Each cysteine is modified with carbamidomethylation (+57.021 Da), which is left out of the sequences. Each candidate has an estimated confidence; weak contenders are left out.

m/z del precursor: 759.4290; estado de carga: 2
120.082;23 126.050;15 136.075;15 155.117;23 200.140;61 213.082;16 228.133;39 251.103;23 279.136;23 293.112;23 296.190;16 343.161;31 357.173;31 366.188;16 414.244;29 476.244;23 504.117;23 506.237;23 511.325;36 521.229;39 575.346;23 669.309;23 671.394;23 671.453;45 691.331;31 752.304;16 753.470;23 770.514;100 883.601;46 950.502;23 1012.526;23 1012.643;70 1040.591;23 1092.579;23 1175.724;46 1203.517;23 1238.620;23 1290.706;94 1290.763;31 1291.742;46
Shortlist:
1) NIDYEIVAINLIK (confidence 99%)
Modifications: none; Formula: C70H116N16O21; Calculated mass: 1516.8501 Da; Precursor mass error: -4.4 ppm; Cleavages seen: 6 of 12; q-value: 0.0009; Neutral mass: 1516.843 Da
Annotated peaks: y7 = 770.51, y11 = 1290.71, y9 = 1012.64, a2 = 200.14, y8 = 883.60, y10 = 1175.72, y6 = 671.45, b2 = 228.13, b3 = 343.16, YE internal = 293.11, imm(Y) = 136.08

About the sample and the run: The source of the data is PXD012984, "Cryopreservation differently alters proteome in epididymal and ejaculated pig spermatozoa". The analysed material came from Sus scrofa domesticus. Conditions of this sample: material: spermatozoa. For digestion, trypsin was used. Acquisition instrument: TripleTOF 5600.